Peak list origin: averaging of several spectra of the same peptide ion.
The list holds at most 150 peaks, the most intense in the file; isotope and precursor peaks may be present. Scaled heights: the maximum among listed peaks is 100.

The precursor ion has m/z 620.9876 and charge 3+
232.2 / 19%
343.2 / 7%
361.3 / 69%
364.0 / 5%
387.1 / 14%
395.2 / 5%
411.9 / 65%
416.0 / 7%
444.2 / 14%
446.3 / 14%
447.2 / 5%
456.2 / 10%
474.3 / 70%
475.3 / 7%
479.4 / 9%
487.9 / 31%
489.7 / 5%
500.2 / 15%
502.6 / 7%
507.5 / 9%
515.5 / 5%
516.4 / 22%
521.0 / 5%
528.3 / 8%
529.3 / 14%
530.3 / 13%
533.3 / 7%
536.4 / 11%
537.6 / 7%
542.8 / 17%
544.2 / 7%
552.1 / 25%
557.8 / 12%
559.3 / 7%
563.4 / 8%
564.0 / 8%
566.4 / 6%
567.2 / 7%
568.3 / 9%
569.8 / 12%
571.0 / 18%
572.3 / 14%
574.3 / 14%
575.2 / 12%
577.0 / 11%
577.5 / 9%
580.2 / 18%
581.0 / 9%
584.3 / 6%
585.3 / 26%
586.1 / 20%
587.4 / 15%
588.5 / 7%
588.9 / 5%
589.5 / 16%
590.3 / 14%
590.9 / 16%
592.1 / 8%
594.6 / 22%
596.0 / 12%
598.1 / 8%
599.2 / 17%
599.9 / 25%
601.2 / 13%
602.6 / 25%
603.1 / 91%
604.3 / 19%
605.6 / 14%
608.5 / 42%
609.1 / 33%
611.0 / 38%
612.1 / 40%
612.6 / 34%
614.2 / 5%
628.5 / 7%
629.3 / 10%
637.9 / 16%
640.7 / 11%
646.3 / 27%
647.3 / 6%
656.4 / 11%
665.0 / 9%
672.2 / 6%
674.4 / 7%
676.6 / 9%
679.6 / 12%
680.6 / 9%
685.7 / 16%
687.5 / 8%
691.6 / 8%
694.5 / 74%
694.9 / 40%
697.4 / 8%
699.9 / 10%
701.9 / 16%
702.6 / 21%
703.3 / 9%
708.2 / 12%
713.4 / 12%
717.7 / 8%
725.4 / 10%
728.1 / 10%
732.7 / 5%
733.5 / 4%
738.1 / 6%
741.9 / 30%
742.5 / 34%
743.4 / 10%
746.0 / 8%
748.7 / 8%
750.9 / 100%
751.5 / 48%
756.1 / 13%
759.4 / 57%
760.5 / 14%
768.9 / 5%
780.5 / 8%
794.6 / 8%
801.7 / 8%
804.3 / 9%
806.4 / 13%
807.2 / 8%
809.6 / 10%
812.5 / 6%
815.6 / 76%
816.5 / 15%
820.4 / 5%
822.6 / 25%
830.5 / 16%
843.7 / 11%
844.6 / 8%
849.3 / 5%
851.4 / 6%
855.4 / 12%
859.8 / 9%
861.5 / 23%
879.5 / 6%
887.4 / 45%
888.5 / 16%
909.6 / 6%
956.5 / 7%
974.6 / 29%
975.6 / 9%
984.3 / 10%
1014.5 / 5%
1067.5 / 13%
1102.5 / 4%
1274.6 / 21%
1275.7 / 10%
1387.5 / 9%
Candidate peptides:
  AM[+15.9949]GGISITNIGAGDILEGR, probability 0.99
Mods: oxidation on M2
Calculated mass: 1859.9411 Da
Matched intensity: 39%
Bond coverage: 12 of 18
Protein match: Fimbrin (fim1, O59945)
Order not fixed by the main ion series: A1-I5, G13-D14, G18-R19
Fragment assignments:
232.2,y2
343.2,y3-H2O
361.3,y3
444.2,y9++
446.3,b5
447.2,b5 isotope
474.3,y4
475.3,y4 isotope
487.9,b10++
516.4,b11++
533.3,b6
552.1,b12++
557.8,y11++
587.4,y5
588.5,y5 isotope
608.5,y12++
637.9,b14++
646.3,b7
647.3,b7 isotope
665.0,y13++
694.5,b15++
741.9,b16-H2O++
750.9,b16++
759.4,y7
760.5,y7 isotope
812.5,y8-H2O
815.6,b17++
830.5,y8
861.5,b9
887.4,y9
888.5,y9 isotope
956.5,b10-H2O
974.6,b10
975.6,b10 isotope
1102.5,b12
1274.6,b14
1275.7,b14 isotope

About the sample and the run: Species of origin: Schizosaccharomyces pombe. The fragmentation method was CID. The fragment scans are low resolution (about ±0.5 m/z).